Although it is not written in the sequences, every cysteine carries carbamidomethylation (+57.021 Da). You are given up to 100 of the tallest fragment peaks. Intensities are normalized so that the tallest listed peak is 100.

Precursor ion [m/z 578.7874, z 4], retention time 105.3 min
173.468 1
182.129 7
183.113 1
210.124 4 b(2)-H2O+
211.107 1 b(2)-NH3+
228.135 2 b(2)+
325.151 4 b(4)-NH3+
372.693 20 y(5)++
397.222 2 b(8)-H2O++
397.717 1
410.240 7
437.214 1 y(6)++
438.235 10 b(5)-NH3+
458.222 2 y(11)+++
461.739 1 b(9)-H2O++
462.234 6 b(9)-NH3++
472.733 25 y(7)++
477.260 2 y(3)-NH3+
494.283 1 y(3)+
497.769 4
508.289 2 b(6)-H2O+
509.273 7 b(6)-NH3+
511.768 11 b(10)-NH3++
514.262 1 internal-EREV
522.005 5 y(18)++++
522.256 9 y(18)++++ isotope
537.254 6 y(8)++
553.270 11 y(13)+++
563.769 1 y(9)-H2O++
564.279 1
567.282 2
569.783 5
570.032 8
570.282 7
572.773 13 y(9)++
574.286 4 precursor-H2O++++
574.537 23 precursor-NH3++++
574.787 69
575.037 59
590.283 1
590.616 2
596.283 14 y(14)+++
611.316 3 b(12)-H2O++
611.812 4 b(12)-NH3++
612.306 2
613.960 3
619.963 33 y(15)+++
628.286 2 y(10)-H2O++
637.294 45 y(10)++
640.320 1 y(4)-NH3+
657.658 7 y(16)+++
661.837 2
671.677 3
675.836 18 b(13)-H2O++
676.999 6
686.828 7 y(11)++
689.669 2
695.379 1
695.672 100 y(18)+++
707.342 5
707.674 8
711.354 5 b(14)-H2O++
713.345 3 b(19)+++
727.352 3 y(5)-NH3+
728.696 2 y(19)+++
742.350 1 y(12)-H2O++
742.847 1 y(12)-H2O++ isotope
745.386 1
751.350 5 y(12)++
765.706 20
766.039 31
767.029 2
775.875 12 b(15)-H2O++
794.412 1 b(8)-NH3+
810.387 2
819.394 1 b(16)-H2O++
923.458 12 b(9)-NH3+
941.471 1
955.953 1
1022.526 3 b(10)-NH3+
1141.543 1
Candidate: QVGGLAEREVEAEAESYYRR
Probability correct: 99%
Mods: none
Molecular formula: C98H154N30O35
Calculated monoisotopic mass: 2311.1193 Da
Mass error: +0.5 ppm
Share of listed intensity explained: 63%
Bond coverage: 16 of 19
Species: Mus musculus
Order not fixed by the main ion series: S16-Y17, Y18-R19

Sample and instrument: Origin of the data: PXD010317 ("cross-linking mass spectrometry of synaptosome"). This sample is of Mus musculus origin. Sample conditions: run type: fraction series; strain: C57BL/6; material: hippocampus; extract: synaptosome fraction; treatment: DSSO cross-linking; fraction: SCX fraction 19. Proteins were digested with trypsin. Instrument used: LTQ Orbitrap Elite. Fragmentation used: CID.